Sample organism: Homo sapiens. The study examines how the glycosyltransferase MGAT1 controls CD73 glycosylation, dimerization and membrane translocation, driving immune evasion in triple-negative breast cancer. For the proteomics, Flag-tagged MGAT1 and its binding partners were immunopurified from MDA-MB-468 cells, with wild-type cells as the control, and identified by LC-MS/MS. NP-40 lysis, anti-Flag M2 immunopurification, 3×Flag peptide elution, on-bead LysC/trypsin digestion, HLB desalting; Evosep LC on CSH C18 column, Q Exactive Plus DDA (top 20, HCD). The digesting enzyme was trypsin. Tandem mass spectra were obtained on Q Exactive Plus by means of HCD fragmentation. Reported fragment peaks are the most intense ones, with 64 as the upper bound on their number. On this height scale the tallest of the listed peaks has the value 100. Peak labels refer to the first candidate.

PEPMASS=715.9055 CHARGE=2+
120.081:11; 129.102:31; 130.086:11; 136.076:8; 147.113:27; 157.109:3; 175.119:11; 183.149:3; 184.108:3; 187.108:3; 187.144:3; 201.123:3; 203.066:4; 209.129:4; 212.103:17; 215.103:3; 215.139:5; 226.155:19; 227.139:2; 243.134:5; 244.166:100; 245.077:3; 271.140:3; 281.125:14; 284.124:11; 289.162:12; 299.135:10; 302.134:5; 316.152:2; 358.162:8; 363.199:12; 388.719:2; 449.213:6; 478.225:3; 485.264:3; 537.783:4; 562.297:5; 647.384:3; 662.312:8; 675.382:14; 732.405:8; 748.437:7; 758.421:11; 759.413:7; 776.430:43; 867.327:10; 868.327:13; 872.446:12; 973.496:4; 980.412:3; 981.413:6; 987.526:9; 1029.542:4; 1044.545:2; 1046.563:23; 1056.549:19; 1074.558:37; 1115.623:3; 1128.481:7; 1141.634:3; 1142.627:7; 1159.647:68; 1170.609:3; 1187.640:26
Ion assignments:
  147.113 y1
  244.166 y2
  449.213 b3
  562.297 b4
  675.382 b5
  776.430 b6
  388.719 b6^2+
  987.526 b8
  1074.558 b9
  537.783 b9^2+
  1187.640 b10
  129.102 y1-18
  130.086 y1-17
  226.155 y2-18
  227.139 y2-17
  758.421 b6-18
  485.264 b8-18^2+
  1056.549 b9-18
  1170.609 b10-17
  647.384 a5
  748.437 a6
  1046.563 a9
  1159.647 a10
  184.108 int. PN-28
  187.144 int. LT-28
  201.123 int. SI
  212.103 int. PN
  215.139 int. LT
  243.134 int. EI
  281.125 int. PNS-18
  299.135 int. PNS
  136.076 immonium Y
Best candidate: RYEILTPNSIPK [99%]
Theoretical neutral mass: 1429.7929 Da
Error: +2.5 ppm
Backbone bonds with an ion: 8 of 11
Protein match: Myosin-9 (MYH9, P35579)
Location: 720-731
Neutral mass: 1429.796 Da
Residues whose order the peaks leave open: R1-E3, P7-N8